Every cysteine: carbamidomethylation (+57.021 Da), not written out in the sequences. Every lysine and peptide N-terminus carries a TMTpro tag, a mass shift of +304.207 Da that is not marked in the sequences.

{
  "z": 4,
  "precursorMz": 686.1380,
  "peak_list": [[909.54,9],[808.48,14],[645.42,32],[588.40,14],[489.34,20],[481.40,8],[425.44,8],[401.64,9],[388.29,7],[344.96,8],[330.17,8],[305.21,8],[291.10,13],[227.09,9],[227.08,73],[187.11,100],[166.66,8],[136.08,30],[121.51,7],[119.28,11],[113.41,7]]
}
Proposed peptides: {"LAVGYTLDELKNEITGGATPA": "very likely, 90%"}
Elemental formula: C110[13C]14H203N25[15N]4O39 | Theoretical neutral mass: 2740.5144 Da | Mass error: +3.1 ppm | Backbone bonds with an ion: 6 of 20
Assigned peaks: 136.08 is Imm-Y; 187.11 is y2; 305.21 is whole tag; 330.17 is int(TLD); 489.34 is b2; 588.40 is b3; 645.42 is b4; 808.48 is b5; 909.54 is b6

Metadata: Digestion was done with trypsin. What were the spectra measured on? Orbitrap Exploris 480. The peak lists were processed by MaxQuant, which moves fragments of known charge to their 1+ m/z.